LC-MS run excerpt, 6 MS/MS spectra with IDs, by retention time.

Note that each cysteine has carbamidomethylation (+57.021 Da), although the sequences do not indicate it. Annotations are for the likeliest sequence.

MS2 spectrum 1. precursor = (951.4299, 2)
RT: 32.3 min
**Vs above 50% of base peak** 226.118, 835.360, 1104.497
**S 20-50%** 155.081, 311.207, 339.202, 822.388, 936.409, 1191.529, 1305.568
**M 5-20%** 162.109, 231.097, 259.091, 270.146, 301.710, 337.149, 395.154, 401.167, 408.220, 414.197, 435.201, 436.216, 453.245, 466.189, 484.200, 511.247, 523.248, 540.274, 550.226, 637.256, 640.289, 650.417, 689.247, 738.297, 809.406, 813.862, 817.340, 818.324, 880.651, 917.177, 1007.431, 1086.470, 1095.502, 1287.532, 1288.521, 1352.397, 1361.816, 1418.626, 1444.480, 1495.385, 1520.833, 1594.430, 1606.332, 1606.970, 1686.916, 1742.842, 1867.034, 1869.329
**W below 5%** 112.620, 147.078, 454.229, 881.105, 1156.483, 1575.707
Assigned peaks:
155.081 → int. PG
226.118 → int. PGA
231.097 → a2
259.091 → b2
270.146 → int. PAT
339.202 → int. PGAL
395.154 → b4-H2O
401.167 → int. PTSN(deam)
435.201 → y3
453.245 → int. PGALN
466.189 → b5-H2O
484.200 → b5
540.274 → int. PGALNS
550.226 → y4
637.256 → y5
738.297 → y6
813.862 → y16-NH3++
817.340 → y7-H2O
818.324 → y7-NH3
822.388 → y16++
835.360 → y7
936.409 → y8
1007.431 → y9
1086.470 → y10-H2O
1104.497 → y10
1191.529 → y11
1305.568 → y12
Assignment: EEPGALNSPATPTSN(deam)CQK
Assignment confidence: 0.98
Monoisotopic mass: 1900.8473 Da
Explained intensity: 70%
Protein: DENN domain-containing protein 1C (DENND1C, Q8IV53)
Residues: 766-783
Order not fixed by the main ion series: P3-A5, C16-K18

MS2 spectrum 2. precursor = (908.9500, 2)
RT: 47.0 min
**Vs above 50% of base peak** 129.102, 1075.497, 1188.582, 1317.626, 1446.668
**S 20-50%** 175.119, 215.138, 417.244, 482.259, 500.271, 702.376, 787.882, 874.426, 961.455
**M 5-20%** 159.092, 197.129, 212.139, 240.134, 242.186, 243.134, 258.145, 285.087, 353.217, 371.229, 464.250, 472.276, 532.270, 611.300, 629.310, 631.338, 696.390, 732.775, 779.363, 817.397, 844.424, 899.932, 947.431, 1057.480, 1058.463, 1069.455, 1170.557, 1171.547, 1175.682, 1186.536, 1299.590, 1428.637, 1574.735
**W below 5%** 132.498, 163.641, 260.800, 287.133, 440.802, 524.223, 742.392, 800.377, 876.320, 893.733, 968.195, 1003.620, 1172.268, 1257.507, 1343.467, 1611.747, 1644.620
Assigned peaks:
175.119 → y1
215.138 → a2
240.134 → int. KE-H2O
242.186 → int. LK
243.134 → b2
258.145 → int. KE
287.133 → y2-NH3
353.217 → b3-H2O
371.229 → b3
417.244 → y3
472.276 → a4
482.259 → b4-H2O
500.271 → b4
532.270 → y4
611.300 → b5-H2O
629.310 → b5
631.338 → y5
702.376 → y6
742.392 → b6
779.363 → y14-NH3++
787.882 → y14++
800.377 → y7-NH3
817.397 → y7
844.424 → y15++
874.426 → y8
899.932 → precursor-H2O++
961.455 → y9
1057.480 → y10-H2O
1058.463 → y10-NH3
1075.497 → y10
1170.557 → y11-H2O
1171.547 → y11-NH3
1188.582 → y11
1317.626 → y12
1446.668 → y13
Assignment: ELKEELNSGDAVDLER
Assignment confidence: 0.99
Monoisotopic mass: 1815.8850 Da
Explained intensity: 74%
Protein: T-cell activation Rho GTPase-activating protein (TAGAP, Q8N103)
Residues: 133-148
Order not fixed by the main ion series: L14-E15

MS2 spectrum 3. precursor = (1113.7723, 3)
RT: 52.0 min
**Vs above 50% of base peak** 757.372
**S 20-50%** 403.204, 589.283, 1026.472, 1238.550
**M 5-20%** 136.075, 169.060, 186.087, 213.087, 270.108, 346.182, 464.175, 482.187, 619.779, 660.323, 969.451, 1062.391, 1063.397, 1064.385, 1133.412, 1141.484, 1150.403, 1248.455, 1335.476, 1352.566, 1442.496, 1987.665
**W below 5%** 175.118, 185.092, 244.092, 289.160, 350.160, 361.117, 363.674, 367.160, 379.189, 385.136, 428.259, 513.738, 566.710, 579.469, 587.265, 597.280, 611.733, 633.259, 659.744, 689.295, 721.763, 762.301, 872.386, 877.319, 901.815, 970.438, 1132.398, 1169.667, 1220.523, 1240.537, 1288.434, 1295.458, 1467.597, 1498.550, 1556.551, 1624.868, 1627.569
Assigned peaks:
136.075 → imm(Y)
169.060 → b2-NH3
175.118 → y1
185.092 → int. PN(deam)-CO
186.087 → b2
213.087 → int. PN(deam)
244.092 → int. EN
270.108 → int. GPN(deam)
289.160 → y3
346.182 → y4
361.117 → int. NMD
367.160 → int. PGPN(deam)
379.189 → y8++
385.136 → int. DGPD
403.204 → y5
482.187 → int. PDGPD
513.738 → y11++
589.283 → y6
619.779 → y13++
633.259 → int. PGPN(deam)HE
659.744 → b13-NH3++
660.323 → y7
689.295 → b7
757.372 → y8
872.386 → y9
969.451 → y10
1026.472 → y11
1141.484 → y12
1220.523 → y13-H2O
1238.550 → y13
1248.455 → b12
1498.550 → b14
Assignment: GQPGPN(deam)HEEDADSYENMDNPDGPDPAWGGGGR
Assignment confidence: 0.98
Monoisotopic mass: 3338.3079 Da
Explained intensity: 74%
Protein: B-lymphocyte antigen CD19 (CD19, P15391)
Residues: 518-549
Order not fixed by the main ion series: G1-Q2, P3-H7, E8-D12, S13-Y14, E15-N19

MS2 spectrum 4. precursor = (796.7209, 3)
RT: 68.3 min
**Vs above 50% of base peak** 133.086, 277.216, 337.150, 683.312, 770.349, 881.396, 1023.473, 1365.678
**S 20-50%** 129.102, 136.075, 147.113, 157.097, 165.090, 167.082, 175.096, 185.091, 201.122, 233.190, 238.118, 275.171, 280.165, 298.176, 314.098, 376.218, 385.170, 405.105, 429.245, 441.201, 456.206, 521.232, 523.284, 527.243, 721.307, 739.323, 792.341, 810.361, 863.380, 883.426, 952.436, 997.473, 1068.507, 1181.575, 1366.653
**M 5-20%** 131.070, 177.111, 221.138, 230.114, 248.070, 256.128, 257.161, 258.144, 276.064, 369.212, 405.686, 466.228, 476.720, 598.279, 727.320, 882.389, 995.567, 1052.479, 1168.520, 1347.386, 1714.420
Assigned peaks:
129.102 → y1-H2O
147.113 → y1
157.097 → int. PS-CO
167.082 → int. PS-H2O
185.091 → int. PS
201.122 → int. SL
230.114 → int. TQ
238.118 → int. PSA-H2O
248.070 → int. SC
256.128 → int. PSA
257.161 → y2-H2O
258.144 → y2-NH3
275.171 → y2
280.165 → int. PSL-H2O
298.176 → int. PSL
337.150 → b3-H2O
369.212 → int. APSL
376.218 → y3
385.170 → int. PSAE
456.206 → int. PSAEA
521.232 → b5-H2O
523.284 → y4
527.243 → int. PSAEAA
683.312 → y5
721.307 → b7-H2O
739.323 → b7
770.349 → y6
792.341 → b8-H2O
810.361 → b8
863.380 → b9-H2O
881.396 → b9
883.426 → y7
952.436 → b10
997.473 → y8
1023.473 → b11
1068.507 → y9
1365.678 → y12
Assignment: EPQPSAEAAAAPSLANISCFTQK
Assignment confidence: 0.99
Monoisotopic mass: 2387.1427 Da
Explained intensity: 64%
Protein: WD repeat- and FYVE domain-containing protein 4 (WDFY4, Q6ZS81)
Residues: 1945-1967
Order not fixed by the main ion series: E1-E7, P12-L14

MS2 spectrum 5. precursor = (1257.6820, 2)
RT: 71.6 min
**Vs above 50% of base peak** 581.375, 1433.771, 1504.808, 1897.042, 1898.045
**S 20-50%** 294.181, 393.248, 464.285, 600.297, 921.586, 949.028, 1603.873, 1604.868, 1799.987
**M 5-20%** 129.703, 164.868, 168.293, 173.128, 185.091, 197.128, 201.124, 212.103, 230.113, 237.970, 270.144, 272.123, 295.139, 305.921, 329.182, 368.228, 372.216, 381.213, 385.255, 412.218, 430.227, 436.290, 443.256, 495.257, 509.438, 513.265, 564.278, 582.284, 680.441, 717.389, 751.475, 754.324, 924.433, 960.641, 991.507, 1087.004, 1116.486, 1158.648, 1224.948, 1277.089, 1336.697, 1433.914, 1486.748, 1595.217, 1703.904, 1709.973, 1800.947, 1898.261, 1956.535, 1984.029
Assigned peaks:
173.128 → a2
185.091 → int. SP
197.128 → int. PV
201.124 → b2
212.103 → int. QT-H2O
230.113 → int. QT
294.181 → int. PPV
329.182 → b3
368.228 → y3-NH3
381.213 → int. SPPV
385.255 → y3
393.248 → int. PPVV
412.218 → b4-H2O
430.227 → b4
464.285 → int. PPVVA
513.265 → b5-H2O
581.375 → y5
600.297 → b6-H2O
680.441 → y6
717.389 → y14++
751.475 → y7
921.586 → y9
949.028 → y19++
1433.771 → y14
1504.808 → y15
1603.873 → y16
1604.868 → y16 13C
1799.987 → y18
1897.042 → y19
1898.045 → y19 13C
Assignment: SLQTTSPPVVAPGNEN(deam)GLAVPVPLR
Assignment confidence: 0.95
Monoisotopic mass: 2513.3490 Da
Explained intensity: 76%
Protein: Serine/threonine-protein kinase 10 (STK10, O94804)
Residues: 387-411
Order not fixed by the main ion series: S1-L2, T5-S6, P8-V9, P12-N16, G17-L18, P21-V22, P23-R25

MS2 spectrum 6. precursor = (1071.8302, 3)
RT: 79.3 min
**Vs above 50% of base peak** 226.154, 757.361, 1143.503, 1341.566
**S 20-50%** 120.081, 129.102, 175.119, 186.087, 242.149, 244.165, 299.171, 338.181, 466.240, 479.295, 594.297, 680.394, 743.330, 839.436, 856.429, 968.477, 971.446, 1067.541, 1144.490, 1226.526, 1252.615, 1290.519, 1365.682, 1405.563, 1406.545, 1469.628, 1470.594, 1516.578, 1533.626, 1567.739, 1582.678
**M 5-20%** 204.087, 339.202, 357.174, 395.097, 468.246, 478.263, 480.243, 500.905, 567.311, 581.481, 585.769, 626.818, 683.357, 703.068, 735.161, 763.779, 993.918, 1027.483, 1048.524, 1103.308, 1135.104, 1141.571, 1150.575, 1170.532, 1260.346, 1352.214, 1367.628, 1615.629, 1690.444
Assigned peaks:
175.119 → y1
299.171 → int. GQL
338.181 → y2
357.174 → int. QEV
466.240 → y3
479.295 → int. PKPGV
585.769 → b11++
594.297 → y4
757.361 → y5
856.429 → y6
971.446 → y7
1027.483 → b19-NH3++
1143.503 → y9
1170.532 → b11
1290.519 → y10
1341.566 → y11-CH4SO
1405.563 → y11
1469.628 → y12-CH4SO
1516.578 → y12-NH3
1533.626 → y12
Assignment: SDPKPGVMTQEVGQLLQDM(ox)GDDVYQQYR
Assignment confidence: 0.90
Monoisotopic mass: 3212.4754 Da
Explained intensity: 43%
Protein: E3 ubiquitin-protein ligase HUWE1 (HUWE1, Q7Z6Z7)
Residues: 1965-1992
Order not fixed by the main ion series: S1-E11, V12-L16, G20-D21

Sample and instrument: Taxonomy: Homo sapiens. The proteins had been digested by trypsin. Method used for fragmentation: HCD.